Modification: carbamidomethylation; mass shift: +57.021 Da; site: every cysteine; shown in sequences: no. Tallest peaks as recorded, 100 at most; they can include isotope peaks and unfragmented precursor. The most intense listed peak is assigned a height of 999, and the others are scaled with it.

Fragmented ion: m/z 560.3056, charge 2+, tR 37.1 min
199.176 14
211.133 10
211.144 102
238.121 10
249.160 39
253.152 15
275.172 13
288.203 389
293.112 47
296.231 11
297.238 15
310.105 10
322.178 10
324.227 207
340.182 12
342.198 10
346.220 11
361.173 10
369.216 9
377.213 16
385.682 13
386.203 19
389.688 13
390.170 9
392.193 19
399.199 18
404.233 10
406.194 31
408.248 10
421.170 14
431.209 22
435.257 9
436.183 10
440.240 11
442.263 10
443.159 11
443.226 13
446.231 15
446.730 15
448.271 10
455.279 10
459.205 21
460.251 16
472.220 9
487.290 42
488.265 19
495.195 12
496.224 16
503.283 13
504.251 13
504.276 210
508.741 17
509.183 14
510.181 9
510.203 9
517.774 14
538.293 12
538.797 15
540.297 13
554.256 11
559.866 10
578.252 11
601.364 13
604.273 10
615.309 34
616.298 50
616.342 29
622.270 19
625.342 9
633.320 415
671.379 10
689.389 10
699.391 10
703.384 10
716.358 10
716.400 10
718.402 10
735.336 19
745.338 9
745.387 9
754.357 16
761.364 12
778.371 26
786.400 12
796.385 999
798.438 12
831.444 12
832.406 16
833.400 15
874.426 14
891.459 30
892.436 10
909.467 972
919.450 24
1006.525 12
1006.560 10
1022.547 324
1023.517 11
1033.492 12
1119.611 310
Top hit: PLLYETDLR [almost certain, 99%]
Calculated mass: 1118.5972 Da
Precursor mass error: -0.5 ppm
Bonds covered: 6 of 8
Specificity: one end was not made by the enzyme
Fragment annotation: 211.144: b2, 288.203: y2, 293.112: internal YE, 296.231: a3, 324.227: b3, 386.203: y3-17, 389.688: y6-18^2+, 406.194: internal LYE, 446.231: y7-18^2+, 446.730: y7-18^2+ isotope, 459.205: internal ETDL, 487.290: b4, 504.276: y4, 509.183: internal YETD, 615.309: y5-18, 616.298: y5-17, 616.342: b5, 633.320: y5, 778.371: y6-18, 796.385: y6, 832.406: b7, 891.459: y7-18, 892.436: y7-17, 909.467: y7, 1022.547: y8

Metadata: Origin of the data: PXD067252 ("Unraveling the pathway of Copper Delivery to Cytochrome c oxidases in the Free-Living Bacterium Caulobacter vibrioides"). The specimen is from Caulobacter vibrioides NA1000. Sample conditions: strain: NA1000; material: whole cells. Proteins were proteolysed with trypsin. Which instrument? timsTOF Pro.